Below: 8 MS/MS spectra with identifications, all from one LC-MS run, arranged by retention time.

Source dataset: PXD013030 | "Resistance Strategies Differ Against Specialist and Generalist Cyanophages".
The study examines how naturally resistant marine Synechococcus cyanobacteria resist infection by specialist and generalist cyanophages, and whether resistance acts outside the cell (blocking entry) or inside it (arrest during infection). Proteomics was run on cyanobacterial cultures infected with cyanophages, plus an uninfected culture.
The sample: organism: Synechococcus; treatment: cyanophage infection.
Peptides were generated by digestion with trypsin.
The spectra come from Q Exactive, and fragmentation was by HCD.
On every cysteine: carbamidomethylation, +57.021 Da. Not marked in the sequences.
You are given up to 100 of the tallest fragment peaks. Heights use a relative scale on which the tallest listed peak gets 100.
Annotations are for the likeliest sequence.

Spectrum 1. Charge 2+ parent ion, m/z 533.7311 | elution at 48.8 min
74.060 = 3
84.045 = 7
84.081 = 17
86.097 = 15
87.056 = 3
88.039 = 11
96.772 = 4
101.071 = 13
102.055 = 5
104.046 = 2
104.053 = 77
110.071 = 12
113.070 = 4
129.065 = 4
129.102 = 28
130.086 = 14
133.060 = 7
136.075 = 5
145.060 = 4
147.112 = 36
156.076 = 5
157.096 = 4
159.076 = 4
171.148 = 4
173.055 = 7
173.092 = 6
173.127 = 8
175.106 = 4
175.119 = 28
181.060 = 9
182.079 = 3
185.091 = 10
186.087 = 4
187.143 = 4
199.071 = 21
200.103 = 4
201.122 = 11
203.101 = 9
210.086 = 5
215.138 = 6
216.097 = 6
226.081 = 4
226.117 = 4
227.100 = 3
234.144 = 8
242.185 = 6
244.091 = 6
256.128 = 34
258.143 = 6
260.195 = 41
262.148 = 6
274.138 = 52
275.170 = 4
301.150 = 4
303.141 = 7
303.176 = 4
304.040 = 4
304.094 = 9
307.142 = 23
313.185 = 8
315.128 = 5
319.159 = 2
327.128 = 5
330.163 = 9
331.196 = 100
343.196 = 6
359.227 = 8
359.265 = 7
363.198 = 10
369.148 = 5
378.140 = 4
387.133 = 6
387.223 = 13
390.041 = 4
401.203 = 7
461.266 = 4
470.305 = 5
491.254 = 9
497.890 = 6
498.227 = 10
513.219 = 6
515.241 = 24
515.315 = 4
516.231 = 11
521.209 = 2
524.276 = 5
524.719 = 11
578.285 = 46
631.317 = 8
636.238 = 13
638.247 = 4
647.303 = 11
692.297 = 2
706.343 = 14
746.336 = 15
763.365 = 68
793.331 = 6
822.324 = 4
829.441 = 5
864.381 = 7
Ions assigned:
m/z 175.119: y1 +R
m/z 262.148: y2 +S
m/z 363.198: y3 +T
m/z 491.254: y4 +Q
m/z 578.285: y5 +S
m/z 706.343: y6 +Q
m/z 763.365: y7 +G
m/z 173.055: b2 +DG
m/z 304.094: b3 +M
m/z 746.336: y7-NH3
m/z 88.039: a1
m/z 145.060: a2
m/z 524.719: parent-H2O++
m/z 74.060: Imm-T
m/z 84.045: Imm-Q-NH3
m/z 101.071: Imm-Q
m/z 104.053: Imm-M
Sequence: DGMGQSQTSR (confidence 99%)
Explained intensity: 29%; Bonds covered: 8 of 9; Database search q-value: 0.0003; Order not shown by the fragments: D1-G2

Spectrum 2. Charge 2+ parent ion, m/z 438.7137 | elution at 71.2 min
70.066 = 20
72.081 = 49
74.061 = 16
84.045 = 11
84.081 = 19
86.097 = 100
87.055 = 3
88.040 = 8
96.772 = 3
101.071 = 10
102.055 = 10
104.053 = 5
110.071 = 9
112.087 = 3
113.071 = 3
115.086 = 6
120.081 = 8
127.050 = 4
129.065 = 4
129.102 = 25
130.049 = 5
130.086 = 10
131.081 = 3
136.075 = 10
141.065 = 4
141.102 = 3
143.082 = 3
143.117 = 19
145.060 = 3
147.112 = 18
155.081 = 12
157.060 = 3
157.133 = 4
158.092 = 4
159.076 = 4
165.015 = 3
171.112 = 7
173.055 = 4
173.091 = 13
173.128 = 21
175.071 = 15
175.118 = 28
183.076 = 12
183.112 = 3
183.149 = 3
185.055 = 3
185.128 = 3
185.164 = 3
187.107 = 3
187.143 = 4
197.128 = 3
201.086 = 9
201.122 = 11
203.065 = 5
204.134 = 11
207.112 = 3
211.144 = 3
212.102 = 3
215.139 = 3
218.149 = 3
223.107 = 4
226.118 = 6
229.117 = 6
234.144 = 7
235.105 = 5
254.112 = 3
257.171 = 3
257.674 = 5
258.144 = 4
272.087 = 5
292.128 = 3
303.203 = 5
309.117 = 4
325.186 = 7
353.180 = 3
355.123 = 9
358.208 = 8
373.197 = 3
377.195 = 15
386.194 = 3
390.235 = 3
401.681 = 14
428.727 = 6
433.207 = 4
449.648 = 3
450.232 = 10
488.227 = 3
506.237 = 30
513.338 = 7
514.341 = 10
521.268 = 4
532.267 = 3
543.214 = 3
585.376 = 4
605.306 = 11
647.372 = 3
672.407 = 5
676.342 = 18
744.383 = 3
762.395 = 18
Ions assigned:
m/z 175.118: y1 +R
m/z 377.195: y3 +AM
m/z 506.237: y4 +E
m/z 605.306: y5 +V
m/z 676.342: y6 +A
m/z 201.086: b2 +EA
m/z 158.092: y1-NH3
m/z 488.227: y4-H2O
m/z 183.076: b2-H2O
m/z 254.112: b3-H2O
m/z 353.180: b4-H2O
m/z 102.055: a1
m/z 173.091: a2
m/z 72.081: Imm-V
m/z 84.045: Imm-E-H2O
m/z 104.053: Imm-M
m/z 112.087: Imm-R-NH3
Sequence: EAAVEAMR (confidence 99%)
Explained intensity: 26%; Bonds covered: 5 of 7; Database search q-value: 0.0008; Order not shown by the fragments: E1-A2, A6-M7

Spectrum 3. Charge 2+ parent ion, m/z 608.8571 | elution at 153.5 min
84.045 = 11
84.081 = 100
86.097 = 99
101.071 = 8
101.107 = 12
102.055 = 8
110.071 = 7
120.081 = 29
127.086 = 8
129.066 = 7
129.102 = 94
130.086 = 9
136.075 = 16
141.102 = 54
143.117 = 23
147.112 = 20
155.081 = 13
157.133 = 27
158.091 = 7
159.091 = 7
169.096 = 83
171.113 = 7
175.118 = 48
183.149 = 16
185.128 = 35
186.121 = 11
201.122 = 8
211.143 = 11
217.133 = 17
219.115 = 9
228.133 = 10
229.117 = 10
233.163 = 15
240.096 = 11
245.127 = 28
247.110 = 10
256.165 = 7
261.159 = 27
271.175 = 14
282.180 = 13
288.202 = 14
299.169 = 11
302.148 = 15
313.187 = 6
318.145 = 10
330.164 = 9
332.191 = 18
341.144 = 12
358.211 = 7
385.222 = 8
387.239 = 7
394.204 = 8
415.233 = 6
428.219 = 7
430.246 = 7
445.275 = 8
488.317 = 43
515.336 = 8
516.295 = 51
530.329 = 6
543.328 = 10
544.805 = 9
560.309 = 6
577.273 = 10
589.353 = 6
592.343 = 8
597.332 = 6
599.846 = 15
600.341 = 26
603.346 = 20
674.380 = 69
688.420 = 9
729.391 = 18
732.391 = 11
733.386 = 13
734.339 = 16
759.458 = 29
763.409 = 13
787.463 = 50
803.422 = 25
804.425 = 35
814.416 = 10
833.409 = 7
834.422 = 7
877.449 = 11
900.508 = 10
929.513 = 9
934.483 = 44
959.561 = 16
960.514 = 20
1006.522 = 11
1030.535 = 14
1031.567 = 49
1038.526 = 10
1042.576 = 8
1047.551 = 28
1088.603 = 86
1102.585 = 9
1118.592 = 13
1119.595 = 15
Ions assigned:
m/z 175.118: y1 +R
m/z 288.202: y2 +L
m/z 488.317: y4 +SL
m/z 603.346: y5 +D
m/z 674.380: y6 +A
m/z 787.463: y7 +I
m/z 516.295: y9++ +PF
m/z 1088.603: y10 +G
m/z 544.805: y10++
m/z 186.121: b2 +KG
m/z 430.246: b4 +PF
m/z 543.328: b5 +I
m/z 729.391: b7 +AD
m/z 929.513: b9 +SL
m/z 1042.576: b10 +L
m/z 158.091: y1-NH3
m/z 271.175: y2-NH3
m/z 169.096: b2-NH3
m/z 597.332: b6-NH3
m/z 299.169: b6-NH3++
m/z 101.107: a1
m/z 515.336: a5
m/z 599.846: parent-H2O++
m/z 600.341: parent-NH3++
m/z 302.148: internal GPF
m/z 358.211: internal PFI
m/z 415.233: internal GPFI
m/z 84.081: Imm-K-NH3
m/z 86.097: Imm-L/I
m/z 120.081: Imm-F
Sequence: KGPFIADSLLR (confidence 99%)
Explained intensity: 45%; Bonds covered: 8 of 10; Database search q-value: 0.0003; Order not shown by the fragments: P3-F4, S8-L9

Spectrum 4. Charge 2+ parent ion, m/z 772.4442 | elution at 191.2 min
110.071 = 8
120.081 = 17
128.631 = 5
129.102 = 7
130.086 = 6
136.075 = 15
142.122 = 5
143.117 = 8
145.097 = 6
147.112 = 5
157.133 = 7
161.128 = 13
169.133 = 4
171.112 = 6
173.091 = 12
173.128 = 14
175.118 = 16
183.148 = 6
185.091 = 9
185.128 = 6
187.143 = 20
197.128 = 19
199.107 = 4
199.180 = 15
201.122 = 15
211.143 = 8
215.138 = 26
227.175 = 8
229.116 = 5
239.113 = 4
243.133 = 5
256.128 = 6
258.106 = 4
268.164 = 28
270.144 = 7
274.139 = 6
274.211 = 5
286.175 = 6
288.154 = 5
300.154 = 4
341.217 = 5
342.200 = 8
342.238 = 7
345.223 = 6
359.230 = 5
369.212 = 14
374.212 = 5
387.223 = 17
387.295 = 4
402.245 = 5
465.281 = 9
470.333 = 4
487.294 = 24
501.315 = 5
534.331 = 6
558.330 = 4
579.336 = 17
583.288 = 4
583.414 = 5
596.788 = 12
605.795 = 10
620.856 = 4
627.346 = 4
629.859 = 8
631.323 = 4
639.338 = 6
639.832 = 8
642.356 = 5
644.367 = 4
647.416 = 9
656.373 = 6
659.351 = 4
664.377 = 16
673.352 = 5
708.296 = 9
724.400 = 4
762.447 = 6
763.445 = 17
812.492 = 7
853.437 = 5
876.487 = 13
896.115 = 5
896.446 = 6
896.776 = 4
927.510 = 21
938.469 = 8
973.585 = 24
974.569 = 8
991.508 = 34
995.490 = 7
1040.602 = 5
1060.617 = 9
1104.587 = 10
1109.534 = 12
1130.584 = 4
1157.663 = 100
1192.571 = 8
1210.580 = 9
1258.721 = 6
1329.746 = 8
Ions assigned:
m/z 175.118: y1 +R
m/z 402.245: y3 +IN
m/z 501.315: y4 +V
m/z 664.377: y5 +Y
m/z 763.445: y6 +V
m/z 973.585: y8 +PL
m/z 487.294: y8++
m/z 1060.617: y9 +S
m/z 1157.663: y10 +P
m/z 579.336: y10++
m/z 1258.721: y11 +T
m/z 629.859: y11++
m/z 1329.746: y12 +A
m/z 215.138: b2 +LT
m/z 286.175: b3 +A
m/z 387.223: b4 +T
m/z 620.856: y11-H2O++
m/z 656.373: y12-H2O++
m/z 197.128: b2-H2O
m/z 268.164: b3-H2O
m/z 369.212: b4-H2O
m/z 187.143: a2
m/z 359.230: a4
m/z 145.097: internal TA-CO
m/z 171.112: internal TP-CO
m/z 173.091: internal TA
m/z 183.148: internal PL-CO
m/z 185.091: internal PS
m/z 199.107: internal TP
m/z 211.143: internal PL
m/z 256.128: internal TAT-H2O
m/z 270.144: internal ATP
m/z 274.139: internal TAT
m/z 136.075: Imm-Y
Sequence: LTATPSPLVYVINR (confidence 99%)
Explained intensity: 49%; Bonds covered: 10 of 13; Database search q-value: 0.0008; Order not shown by the fragments: L1-T2, P7-L8, I12-N13

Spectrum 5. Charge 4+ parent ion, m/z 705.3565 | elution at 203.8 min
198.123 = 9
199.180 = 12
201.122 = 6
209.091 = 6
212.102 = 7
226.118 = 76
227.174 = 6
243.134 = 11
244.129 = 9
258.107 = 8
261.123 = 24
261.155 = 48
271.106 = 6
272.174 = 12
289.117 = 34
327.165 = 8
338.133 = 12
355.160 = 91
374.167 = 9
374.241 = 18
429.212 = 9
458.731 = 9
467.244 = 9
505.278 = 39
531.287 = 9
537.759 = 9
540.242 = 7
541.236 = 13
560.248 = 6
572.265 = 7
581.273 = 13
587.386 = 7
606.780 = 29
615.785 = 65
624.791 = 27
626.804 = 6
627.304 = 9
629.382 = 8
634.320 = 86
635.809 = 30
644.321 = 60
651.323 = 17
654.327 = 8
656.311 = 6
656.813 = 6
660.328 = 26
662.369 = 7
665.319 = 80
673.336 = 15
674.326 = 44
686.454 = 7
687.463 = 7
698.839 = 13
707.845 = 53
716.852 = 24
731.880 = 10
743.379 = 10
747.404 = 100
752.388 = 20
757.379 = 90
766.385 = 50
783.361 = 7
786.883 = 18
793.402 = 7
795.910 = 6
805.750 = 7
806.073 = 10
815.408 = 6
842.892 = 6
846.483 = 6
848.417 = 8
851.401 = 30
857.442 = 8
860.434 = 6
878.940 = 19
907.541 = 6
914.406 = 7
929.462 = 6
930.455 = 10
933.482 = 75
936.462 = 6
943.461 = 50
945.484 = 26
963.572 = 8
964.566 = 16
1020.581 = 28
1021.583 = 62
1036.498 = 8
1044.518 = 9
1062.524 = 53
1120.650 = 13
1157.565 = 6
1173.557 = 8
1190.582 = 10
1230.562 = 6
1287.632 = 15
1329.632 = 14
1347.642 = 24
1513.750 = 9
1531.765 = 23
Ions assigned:
m/z 261.155: y2 +NK
m/z 374.241: y3 +I
m/z 505.278: y4 +M
m/z 933.482: y7 +WLE
m/z 467.244: y7++
m/z 1062.524: y8 +E
m/z 1190.582: y9 +Q
m/z 1287.632: y10 +P
m/z 644.321: y10++
m/z 747.404: b7
m/z 846.483: b8 +V
m/z 673.336: b13++
m/z 716.852: b14++ +S
m/z 1531.765: b15 +V
m/z 766.385: b15++
m/z 878.940: b17++ +PQ
m/z 943.461: b18++ +E
m/z 1036.498: b19++ +W
m/z 1157.565: b21++ +LE
m/z 244.129: y2-NH3
m/z 458.731: y7-NH3++
m/z 1044.518: y8-H2O
m/z 1173.557: y9-NH3
m/z 635.809: y10-NH3++
m/z 707.845: b14-H2O++
m/z 1513.750: b15-H2O
m/z 757.379: b15-H2O++
m/z 198.123: internal PQ-CO
m/z 212.102: internal PN
m/z 226.118: internal PQ
m/z 243.134: internal LE
m/z 258.107: internal QE
m/z 355.160: internal PQE
m/z 429.212: internal EWL
m/z 541.236: internal PQEW
m/z 560.248: internal WLEM
m/z 654.327: internal PQEWL
m/z 783.361: internal PQEWLE
Sequence: AIPNTHLVMHGSSSVPQEWLEMINK (confidence 99%)
Explained intensity: 52%; Bonds covered: 12 of 24; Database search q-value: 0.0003; Order not shown by the fragments: A1-L7, M9-S13, L20-E21, N24-K25

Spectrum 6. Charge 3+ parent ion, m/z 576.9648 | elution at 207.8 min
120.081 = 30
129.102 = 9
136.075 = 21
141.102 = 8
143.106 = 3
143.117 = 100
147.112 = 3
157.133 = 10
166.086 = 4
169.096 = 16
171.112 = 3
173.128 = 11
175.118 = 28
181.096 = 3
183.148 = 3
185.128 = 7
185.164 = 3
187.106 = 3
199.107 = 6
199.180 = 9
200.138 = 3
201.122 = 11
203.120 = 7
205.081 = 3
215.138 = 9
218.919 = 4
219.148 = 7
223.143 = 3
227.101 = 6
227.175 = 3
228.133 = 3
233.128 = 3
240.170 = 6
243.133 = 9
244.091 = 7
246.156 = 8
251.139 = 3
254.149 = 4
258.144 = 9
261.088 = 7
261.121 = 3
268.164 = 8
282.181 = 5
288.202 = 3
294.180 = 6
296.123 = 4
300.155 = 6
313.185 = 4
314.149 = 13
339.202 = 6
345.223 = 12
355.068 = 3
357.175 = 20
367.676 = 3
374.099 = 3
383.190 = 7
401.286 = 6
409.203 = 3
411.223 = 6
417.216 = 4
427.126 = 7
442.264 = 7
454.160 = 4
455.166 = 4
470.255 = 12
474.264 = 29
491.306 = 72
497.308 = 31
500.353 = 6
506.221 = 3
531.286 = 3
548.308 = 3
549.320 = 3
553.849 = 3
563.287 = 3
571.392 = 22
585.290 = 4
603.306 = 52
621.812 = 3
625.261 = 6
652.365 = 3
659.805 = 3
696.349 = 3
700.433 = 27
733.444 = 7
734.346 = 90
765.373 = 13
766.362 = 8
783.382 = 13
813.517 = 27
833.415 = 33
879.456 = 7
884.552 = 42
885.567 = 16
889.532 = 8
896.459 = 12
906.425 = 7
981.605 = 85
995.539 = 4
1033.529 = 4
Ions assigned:
m/z 175.118: y1 +R
m/z 246.156: y2 +A
m/z 345.223: y3 +V
m/z 474.264: y4 +E
m/z 603.306: y5 +E
m/z 734.346: y6 +M
m/z 367.676: y6++
m/z 833.415: y7 +V
m/z 417.216: y7++
m/z 1033.529: y9 +SL
m/z 243.133: b2 +IE
m/z 357.175: b3 +N
m/z 470.255: b4 +L
m/z 696.349: b6 +PE
m/z 783.382: b7 +S
m/z 896.459: b8 +L
m/z 995.539: b9 +V
m/z 585.290: y5-H2O
m/z 765.373: b7-H2O
m/z 766.362: b7-NH3
m/z 215.138: a2
m/z 442.264: a4
m/z 300.155: internal EVA
Sequence: IENLPESLVMEEVAR (confidence 99%)
Explained intensity: 32%; Bonds covered: 12 of 14; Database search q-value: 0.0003; Order not shown by the fragments: I1-E2, P5-E6

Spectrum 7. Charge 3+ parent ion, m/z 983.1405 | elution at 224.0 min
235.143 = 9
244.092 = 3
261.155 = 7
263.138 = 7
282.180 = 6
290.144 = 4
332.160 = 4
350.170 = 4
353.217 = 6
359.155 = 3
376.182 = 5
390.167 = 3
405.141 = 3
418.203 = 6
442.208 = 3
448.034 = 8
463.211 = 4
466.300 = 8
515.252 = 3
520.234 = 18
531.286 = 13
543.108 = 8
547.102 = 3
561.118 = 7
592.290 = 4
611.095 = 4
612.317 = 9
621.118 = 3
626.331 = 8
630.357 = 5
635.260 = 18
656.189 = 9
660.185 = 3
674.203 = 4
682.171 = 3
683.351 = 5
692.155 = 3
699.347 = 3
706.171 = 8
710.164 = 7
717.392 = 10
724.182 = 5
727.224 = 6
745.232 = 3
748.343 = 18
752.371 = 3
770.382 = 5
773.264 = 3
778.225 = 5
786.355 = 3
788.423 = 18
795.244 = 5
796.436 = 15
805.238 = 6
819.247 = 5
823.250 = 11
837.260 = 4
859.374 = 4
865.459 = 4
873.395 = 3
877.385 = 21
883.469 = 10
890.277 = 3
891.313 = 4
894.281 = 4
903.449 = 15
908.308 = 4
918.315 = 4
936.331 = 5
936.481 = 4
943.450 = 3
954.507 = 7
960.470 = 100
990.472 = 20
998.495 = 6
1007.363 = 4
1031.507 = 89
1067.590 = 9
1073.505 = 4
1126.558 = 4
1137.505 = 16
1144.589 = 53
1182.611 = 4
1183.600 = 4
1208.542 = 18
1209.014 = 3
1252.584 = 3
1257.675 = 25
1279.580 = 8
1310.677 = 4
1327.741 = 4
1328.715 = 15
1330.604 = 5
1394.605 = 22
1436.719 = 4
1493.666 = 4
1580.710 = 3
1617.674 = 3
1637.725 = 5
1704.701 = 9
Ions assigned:
m/z 261.155: y2 +NK
m/z 376.182: y3 +D
m/z 463.211: y4 +S
m/z 520.234: y5 +G
m/z 635.260: y6 +D
m/z 748.343: y7 +L
m/z 877.385: y8 +E
m/z 990.472: y9 +L
m/z 1137.505: y10 +M(ox)
m/z 1208.542: y11 +A
m/z 1279.580: y12 +A
m/z 1394.605: y13 +D
m/z 1493.666: y14 +V
m/z 1580.710: y15 +S
m/z 1637.725: y16 +G
m/z 282.180: b3 +IAP
m/z 353.217: b4 +A
m/z 466.300: b5 +L
m/z 626.331: b6 +C
m/z 683.351: b7 +G
m/z 796.436: b8 +L
m/z 883.469: b9 +S
m/z 954.507: b10 +A
m/z 1067.590: b11 +L
m/z 1182.611: b12 +D
m/z 1310.677: b13 +Q
m/z 359.155: y3-NH3
m/z 859.374: y8-H2O
m/z 1073.505: y10-CH4SO
m/z 1330.604: y13-CH4SO
m/z 865.459: b9-H2O
m/z 1436.719: b15-H2O
m/z 390.167: internal M(ox)LE
m/z 405.141: internal DAAM(ox)
m/z 442.208: internal PALC
m/z 612.317: internal PALCGL
Sequence: IAPALCGLSALDQGSVDAAM(ox)LELDGSDNK (confidence 99%)
Explained intensity: 34%; Bonds covered: 25 of 28; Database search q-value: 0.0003; Order not shown by the fragments: I1-P3, N28-K29

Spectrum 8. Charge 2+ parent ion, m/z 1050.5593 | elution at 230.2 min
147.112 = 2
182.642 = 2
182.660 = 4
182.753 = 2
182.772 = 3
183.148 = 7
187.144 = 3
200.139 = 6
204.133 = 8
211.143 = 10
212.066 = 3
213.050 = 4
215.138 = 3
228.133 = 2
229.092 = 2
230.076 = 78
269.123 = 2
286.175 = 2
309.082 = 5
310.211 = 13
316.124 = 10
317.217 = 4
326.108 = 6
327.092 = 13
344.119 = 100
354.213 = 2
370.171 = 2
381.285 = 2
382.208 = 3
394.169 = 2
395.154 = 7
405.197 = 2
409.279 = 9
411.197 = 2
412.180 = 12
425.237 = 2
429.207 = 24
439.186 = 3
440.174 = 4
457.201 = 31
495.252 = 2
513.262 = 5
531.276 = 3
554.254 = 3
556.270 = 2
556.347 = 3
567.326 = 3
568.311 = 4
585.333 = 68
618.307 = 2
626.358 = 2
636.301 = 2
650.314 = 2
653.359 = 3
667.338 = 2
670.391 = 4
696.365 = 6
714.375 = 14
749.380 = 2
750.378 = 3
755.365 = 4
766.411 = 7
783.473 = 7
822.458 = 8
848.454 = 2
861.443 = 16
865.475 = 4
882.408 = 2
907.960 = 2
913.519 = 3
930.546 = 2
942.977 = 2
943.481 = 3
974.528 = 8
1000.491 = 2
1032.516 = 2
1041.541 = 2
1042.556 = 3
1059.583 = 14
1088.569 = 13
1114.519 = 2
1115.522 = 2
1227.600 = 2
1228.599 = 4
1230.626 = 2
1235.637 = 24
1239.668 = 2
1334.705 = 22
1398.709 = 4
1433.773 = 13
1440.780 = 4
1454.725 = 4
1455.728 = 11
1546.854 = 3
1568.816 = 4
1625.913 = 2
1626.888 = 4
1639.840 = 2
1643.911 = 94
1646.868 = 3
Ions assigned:
m/z 147.112: y1 +K
m/z 204.133: y2 +G
m/z 317.217: y3 +I
m/z 585.333: y6 +PGN
m/z 714.375: y7 +E
m/z 861.443: y8 +F
m/z 974.528: y9 +L
m/z 1088.569: y10 +N
m/z 1235.637: y11 +F
m/z 1334.705: y12 +V
m/z 1433.773: y13 +V
m/z 1546.854: y14 +I
m/z 1643.911: y15 +P
m/z 822.458: y15++
m/z 230.076: b2 +DN
m/z 344.119: b3 +N
m/z 457.201: b4 +I
m/z 554.254: b5 +P
m/z 667.338: b6 +I
m/z 766.411: b7 +V
m/z 865.475: b8 +V
m/z 1239.668: b11 +FNL
m/z 568.311: y6-NH3
m/z 696.365: y7-H2O
m/z 1625.913: y15-H2O
m/z 1626.888: y15-NH3
m/z 212.066: b2-H2O
m/z 213.050: b2-NH3
m/z 326.108: b3-H2O
m/z 327.092: b3-NH3
m/z 440.174: b4-NH3
m/z 650.314: b6-NH3
m/z 749.380: b7-NH3
m/z 848.454: b8-NH3
m/z 316.124: a3
m/z 429.207: a4
m/z 1041.541: parent-H2O++
m/z 183.148: internal IP-CO
m/z 200.139: internal NI-CO
m/z 211.143: internal IP
m/z 228.133: internal NI
m/z 229.092: internal NN
m/z 269.123: internal PGN
m/z 310.211: internal PIV
m/z 382.208: internal PGNI
m/z 409.279: internal PIVV
m/z 556.347: internal PIVVF
m/z 670.391: internal PIVVFN
Sequence: DNNIPIVVFNLFEPGNIGK (confidence 99%)
Explained intensity: 79%; Bonds covered: 15 of 18; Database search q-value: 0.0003; Order not shown by the fragments: D1-N2, P14-N16